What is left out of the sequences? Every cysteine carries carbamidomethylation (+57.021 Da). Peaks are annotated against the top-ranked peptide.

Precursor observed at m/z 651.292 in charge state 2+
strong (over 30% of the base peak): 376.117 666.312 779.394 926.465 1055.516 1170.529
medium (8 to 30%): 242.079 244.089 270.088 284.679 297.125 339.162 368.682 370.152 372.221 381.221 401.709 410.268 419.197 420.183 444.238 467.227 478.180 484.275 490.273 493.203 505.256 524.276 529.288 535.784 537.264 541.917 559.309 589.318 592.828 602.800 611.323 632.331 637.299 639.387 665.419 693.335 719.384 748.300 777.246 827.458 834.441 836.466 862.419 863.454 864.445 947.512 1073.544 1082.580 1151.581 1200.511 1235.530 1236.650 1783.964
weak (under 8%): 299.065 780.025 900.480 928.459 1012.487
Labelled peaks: 537.264 y4, 666.312 y5, 779.394 y6, 926.465 y7, 1055.516 y8, 1170.529 y9, 376.117 b3, 748.300 b6-NH3
Candidate sequences:
1) MN(+0.98)EFLENFEK | very high, 99%
PTMs: deamidation on N2
Theoretical neutral mass: 1300.5646 Da
Matched intensity: 39%
Cleavages seen: 6 of 9
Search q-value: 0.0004
Organism: Homo sapiens

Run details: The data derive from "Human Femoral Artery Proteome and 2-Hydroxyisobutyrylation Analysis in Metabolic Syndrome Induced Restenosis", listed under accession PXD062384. Species: Homo sapiens. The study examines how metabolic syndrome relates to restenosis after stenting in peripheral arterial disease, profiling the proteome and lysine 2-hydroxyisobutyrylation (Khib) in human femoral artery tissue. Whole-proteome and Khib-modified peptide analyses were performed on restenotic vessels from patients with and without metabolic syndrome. The sample was digested using trypsin. The spectra were recorded on timsTOF Pro. The peak lists were processed by MaxQuant, which moves fragments of known charge to their 1+ m/z.